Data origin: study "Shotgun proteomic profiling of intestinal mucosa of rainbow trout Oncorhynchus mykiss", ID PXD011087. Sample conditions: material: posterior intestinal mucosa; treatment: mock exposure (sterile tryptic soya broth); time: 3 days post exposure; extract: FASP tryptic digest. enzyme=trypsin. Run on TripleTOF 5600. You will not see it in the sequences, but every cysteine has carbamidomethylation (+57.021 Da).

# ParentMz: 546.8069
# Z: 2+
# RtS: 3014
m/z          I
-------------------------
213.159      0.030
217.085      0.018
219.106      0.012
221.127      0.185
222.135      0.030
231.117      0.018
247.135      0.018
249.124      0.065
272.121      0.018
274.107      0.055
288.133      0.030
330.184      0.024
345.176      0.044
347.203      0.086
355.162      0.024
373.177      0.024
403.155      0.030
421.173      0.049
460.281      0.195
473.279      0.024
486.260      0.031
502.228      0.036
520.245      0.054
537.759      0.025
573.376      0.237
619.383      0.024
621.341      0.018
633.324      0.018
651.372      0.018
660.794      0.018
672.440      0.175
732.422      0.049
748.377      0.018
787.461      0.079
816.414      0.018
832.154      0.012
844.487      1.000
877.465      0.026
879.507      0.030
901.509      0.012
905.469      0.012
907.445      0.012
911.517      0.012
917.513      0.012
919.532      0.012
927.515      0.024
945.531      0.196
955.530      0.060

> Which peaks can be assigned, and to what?
y3 +TAR (347.203); y4 +L (460.281); y5 +I (573.376); y6 +V (672.440); y7 +D (787.461); y8 +G (844.487); y9 +T (945.531); y9^2 (473.279); b2 +FT (249.124); b4 +GD (421.173); b5 +V (520.245); b6 +I (633.324); y9-18 (927.515); b2-18 (231.117); b3-18 (288.133); b4-18 (403.155); b5-18 (502.228); a2 (221.127); internal VI (213.159)

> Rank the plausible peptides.
* FTGDVILTAR - very strong, 99%

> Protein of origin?
carbonyl reductase (NADPH) (Q9YGD6), residues 28 to 37; it is shared, with other genes numbering 3.